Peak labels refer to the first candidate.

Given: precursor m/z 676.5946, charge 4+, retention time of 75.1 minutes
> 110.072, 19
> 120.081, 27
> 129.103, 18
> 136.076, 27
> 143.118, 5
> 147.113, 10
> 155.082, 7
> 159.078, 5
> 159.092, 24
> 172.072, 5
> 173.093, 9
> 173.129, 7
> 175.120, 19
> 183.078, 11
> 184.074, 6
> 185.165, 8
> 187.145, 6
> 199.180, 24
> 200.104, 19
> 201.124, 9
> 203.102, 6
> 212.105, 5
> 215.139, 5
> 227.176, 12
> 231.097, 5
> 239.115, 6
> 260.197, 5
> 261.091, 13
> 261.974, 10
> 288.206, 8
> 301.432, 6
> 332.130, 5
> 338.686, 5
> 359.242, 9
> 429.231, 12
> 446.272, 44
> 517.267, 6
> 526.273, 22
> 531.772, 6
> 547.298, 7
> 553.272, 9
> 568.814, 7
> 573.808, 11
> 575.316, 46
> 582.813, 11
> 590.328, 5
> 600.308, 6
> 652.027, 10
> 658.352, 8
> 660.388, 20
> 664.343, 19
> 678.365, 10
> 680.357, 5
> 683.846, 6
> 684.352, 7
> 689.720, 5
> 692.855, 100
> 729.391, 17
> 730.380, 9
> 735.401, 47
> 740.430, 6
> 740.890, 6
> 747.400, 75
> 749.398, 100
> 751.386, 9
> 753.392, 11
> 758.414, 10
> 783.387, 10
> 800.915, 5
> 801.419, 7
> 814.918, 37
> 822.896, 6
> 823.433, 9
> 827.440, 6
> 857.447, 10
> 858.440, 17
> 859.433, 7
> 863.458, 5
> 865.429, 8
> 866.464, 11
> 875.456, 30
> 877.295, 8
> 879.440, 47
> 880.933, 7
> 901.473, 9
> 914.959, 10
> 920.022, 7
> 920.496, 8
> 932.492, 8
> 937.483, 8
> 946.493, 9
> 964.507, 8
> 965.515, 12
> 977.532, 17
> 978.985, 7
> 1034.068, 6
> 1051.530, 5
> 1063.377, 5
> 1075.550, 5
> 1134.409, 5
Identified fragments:
y1 +R 175.120
y2 +L 288.206
y3 +A 359.242
y4 +S 446.272
y5 +E 575.316
y6 2+ +T 338.686
y7 +A 747.400
y8 +Q 875.456
y9 +A 946.493
y10 +E 1075.550
b2 +IS 201.124
b5 +VHY 600.308
b7 +NI 827.440
b8 +H 964.507
b9 +S 1051.530
b9 2+ 526.273
b10 2+ +L 582.813
b11 2+ +Y 664.343
b12 2+ +G 692.855
b13 2+ +L 749.398
b14 2+ +M 814.918
b15 2+ +E 879.440
b16 2+ +A 914.959
b17 2+ +Q 978.985
y6-H2O 658.352
y7-H2O 729.391
y7-NH3 730.380
y8-H2O 857.447
y8-NH3 858.440
y8-H2O 2+ 429.231
b9-H2O 2+ 517.267
b10-H2O 2+ 573.808
b12-H2O 2+ 683.846
b12-NH3 2+ 684.352
b13-NH3 2+ 740.890
a2 173.129
AT-H2O internal 155.082
SA internal 159.078
AT internal 173.093
AQ internal 200.104
TE-CO internal 203.102
TE internal 231.097
ME internal 261.091
MEA internal 332.130
immonium H 110.072
immonium Y 136.076
Best match: ISVHYNIHSLYGLMEAQATESALR - near certain, 99%
PTMs: none | Elemental formula: C119H187N33O37S | Matched intensity: 62% | Cleavages seen: 19 of 23 | Protein: Lysosomal alpha-glucosidase isoform X1 (gaa2, A0A8M3AXU8) | Protein positions: 597-620 | Observed mass: 2702.349 Da | Residues the ladder does not order: I1-S2, V3-Y5, N6-I7

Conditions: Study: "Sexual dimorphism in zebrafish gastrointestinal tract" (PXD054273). The origin of the sample is Danio rerio. Conditions of this sample: material: gastrointestinal tract. Digestion of the proteins employed trypsin. Peptides were fragmented with HCD and the spectra were recorded on Q Exactive HF.